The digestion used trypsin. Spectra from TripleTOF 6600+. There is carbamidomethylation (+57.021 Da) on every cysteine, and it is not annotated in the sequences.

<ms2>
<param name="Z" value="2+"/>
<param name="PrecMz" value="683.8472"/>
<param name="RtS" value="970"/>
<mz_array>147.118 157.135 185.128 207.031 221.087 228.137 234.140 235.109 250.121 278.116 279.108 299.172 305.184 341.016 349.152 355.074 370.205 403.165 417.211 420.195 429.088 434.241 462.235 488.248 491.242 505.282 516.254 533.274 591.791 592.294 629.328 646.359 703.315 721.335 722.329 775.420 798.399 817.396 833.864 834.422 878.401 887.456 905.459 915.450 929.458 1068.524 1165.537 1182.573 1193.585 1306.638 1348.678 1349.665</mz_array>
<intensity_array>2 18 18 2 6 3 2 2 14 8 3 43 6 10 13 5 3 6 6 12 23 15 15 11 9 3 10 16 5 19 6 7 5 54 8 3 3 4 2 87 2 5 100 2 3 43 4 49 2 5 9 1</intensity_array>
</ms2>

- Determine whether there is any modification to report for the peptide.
  No, none to report.

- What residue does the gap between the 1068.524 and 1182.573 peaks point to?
  The separation is 114.049, consistent with asparagine (N) at residue mass 114.043.

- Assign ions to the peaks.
  m/z 305.184: y3+ +ASK
m/z 491.242: y5+ +AD
m/z 592.294: y6+ +T
m/z 721.335: y7+ +E
m/z 834.422: y8+ +I
m/z 905.459: y9+ +A
m/z 1068.524: y10+ +Y
m/z 1182.573: y11+ +N
m/z 591.791: y11++
m/z 185.128: b2+ +AL
m/z 299.172: b3+ +N
m/z 462.235: b4+ +Y
m/z 533.274: b5+ +A
m/z 646.359: b6+ +I
m/z 817.396: y8-NH3+
m/z 887.456: y9-H2O+
m/z 1165.537: y11-NH3+
m/z 516.254: b5-NH3+
m/z 629.328: b6-NH3+
m/z 157.135: a2+
m/z 434.241: a4+
m/z 505.282: a5+
m/z 235.109: YA internal
m/z 250.121: NY-CO internal
m/z 278.116: NY internal
m/z 349.152: NYA internal

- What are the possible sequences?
  ALNYAIETADASK 99%

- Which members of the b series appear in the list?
  b2, b3, b4, b5 and b6.